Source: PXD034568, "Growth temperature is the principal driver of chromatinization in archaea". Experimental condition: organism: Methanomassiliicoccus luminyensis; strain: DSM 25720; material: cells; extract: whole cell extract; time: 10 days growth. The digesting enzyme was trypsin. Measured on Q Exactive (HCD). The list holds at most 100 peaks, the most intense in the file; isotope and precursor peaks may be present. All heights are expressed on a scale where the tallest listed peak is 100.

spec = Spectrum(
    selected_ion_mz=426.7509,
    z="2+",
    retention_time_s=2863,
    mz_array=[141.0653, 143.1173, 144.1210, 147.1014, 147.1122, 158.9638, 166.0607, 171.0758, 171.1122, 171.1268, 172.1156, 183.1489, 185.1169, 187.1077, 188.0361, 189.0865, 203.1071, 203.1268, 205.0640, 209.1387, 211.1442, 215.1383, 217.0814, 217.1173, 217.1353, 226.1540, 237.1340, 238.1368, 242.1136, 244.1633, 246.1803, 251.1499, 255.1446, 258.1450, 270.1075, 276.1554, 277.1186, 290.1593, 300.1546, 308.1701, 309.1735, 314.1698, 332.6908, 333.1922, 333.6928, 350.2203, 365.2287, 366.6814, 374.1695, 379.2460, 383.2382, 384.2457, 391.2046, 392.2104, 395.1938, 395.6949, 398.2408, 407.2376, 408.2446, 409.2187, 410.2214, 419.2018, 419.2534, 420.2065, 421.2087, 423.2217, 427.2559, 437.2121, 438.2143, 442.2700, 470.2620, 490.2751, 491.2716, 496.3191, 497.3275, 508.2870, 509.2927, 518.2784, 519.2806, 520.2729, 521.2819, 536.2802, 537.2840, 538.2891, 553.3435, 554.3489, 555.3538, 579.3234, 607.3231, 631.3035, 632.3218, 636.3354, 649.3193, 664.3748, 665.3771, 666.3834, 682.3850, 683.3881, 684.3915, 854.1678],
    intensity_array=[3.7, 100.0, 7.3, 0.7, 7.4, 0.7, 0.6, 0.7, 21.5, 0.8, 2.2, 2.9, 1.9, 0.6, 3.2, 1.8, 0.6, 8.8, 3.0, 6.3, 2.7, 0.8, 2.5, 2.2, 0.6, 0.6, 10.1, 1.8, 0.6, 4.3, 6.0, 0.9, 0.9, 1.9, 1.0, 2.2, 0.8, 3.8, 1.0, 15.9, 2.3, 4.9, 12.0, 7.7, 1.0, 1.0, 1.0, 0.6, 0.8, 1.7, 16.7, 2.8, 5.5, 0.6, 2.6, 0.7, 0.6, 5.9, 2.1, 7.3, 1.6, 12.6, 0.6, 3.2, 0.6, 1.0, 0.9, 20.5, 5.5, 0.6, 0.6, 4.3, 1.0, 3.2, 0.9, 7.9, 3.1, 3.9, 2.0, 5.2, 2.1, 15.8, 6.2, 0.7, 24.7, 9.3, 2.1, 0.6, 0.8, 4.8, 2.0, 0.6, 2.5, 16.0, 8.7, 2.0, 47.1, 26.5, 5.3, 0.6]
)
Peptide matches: {"GIEGIHVK": "firm"}
Modified residues: none
Molecular formula: C38H65N11O11
Explained intensity: 71%
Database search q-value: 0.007
Measured neutral mass: 851.487 Da
Stretches of unproven order: none
Interpreted peaks: a2 143.1173; y6 682.3850; y6 iso1 683.3881; y5 553.3435; b2 171.1122; int EGIH 437.2121; y3 383.2382; y6-H2O 664.3748; int GIH 308.1701; y6-H2O++ 332.6908; int HV 237.1340; y5 iso1 554.3489; y6-H2O iso1 665.3771; y6-H2O++ iso1 333.1922; y1 147.1122; a2 iso1 144.1210; int HV-CO 209.1387; y2 246.1803; int GIHV 407.2376; int EGIH iso1 438.2143; y6 iso2 684.3915; y4 496.3191; int GIH iso1 309.1735; b2 iso1 172.1156; y5 iso2 555.3538; int GIHV iso1 408.2446; y6-H2O iso2 666.3834; int HV iso1 238.1368; y6-H2O++ iso2 333.6928; b3 300.1546; y3-H2O 365.2287; int IH 251.1499; b6 607.3231; a6 579.3234; y7++ 398.2408; b5 470.2620